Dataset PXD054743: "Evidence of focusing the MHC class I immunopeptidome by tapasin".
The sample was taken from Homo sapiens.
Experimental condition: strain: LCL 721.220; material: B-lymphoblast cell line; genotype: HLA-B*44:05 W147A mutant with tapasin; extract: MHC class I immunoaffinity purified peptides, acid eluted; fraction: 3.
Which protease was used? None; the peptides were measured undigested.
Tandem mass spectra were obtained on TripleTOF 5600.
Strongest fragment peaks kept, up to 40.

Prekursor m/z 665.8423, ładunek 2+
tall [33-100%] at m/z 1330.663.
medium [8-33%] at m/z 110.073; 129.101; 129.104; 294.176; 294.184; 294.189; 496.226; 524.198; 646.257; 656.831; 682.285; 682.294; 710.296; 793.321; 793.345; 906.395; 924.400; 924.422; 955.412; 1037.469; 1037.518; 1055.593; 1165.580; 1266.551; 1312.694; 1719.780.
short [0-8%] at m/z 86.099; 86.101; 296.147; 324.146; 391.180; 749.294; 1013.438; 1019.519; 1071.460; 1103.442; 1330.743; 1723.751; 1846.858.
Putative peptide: EEQHWTLLKF [almost certain]
Formula: C63H91N15O17
Error: -1.3 ppm
Explained intensity: 35%
Bond coverage: 5 of 9
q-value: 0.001
Measured neutral mass: 1329.670 Da
Order not fixed by the main ion series: E1-H4, T6-L7
What each peak is:
prec-H2O(2+)	656.831
b6-H2O	793.321
b7-H2O	906.395
y2	294.184
b8	1037.518
a5	682.294
b4	524.198
y8-NH3	1055.593
b9	1165.580
Imm-H	110.073
b5	710.296
b7	924.422
b8-H2O	1019.519
Imm-L/I	86.099